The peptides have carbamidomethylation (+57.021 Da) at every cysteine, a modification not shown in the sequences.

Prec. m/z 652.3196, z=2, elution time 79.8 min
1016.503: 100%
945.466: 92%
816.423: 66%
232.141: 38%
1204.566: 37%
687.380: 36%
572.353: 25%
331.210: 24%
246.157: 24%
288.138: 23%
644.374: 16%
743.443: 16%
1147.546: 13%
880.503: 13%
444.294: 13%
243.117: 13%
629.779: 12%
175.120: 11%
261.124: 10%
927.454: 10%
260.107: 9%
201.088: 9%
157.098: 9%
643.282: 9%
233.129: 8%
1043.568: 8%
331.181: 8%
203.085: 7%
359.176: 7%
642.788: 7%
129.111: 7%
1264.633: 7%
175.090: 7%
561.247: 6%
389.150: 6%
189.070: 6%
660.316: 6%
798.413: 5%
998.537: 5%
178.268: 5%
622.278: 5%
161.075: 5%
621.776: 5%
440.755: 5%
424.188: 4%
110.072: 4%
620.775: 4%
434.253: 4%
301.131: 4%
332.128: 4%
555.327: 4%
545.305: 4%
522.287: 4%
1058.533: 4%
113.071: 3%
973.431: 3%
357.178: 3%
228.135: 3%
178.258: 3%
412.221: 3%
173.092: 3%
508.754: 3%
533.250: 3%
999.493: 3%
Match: VGMAEEDQIVGR, 99%
Elemental formula: C53H90N16O20S
Calculated mass: 1302.6238 Da
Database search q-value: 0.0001
Source protein: Probable transcriptional regulator protein, MerR family (RHE_CH01534, Q2K9Z9)
Protein positions: 114-125
Species: Rhizobium etli
Residues whose order the peaks leave open: none
Peak labels:
157.10	b2
161.08	internal GM-CO
173.09	internal AE-CO
175.09	internal MA-CO
175.12	y1
189.07	internal GM
201.09	internal AE
203.09	internal MA
232.14	y2
260.11	internal GMA
288.14	b3
331.18	a4
331.21	y3
332.13	internal MAE
357.18	internal DQI
359.18	b4
389.15	internal GMAE
444.29	y4
508.75	y9++
555.33	y5-NH3
572.35	y5
687.38	y6
798.41	y7-H2O
816.42	y7
927.45	y8-H2O
945.47	y8
973.43	b9
1016.50	y9
1147.55	y10
1204.57	y11

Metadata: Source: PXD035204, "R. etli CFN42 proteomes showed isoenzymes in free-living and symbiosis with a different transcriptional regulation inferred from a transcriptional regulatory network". Sample from Rhizobium etli CFN 42. Sample conditions: strain: CFN42; material: free-living cells; setting: free-living culture; time: 6 h growth; medium: minimal medium with ammonium chloride and succinate. Cleavage enzyme: trypsin. Instrument and fragmentation method: LTQ, HCD.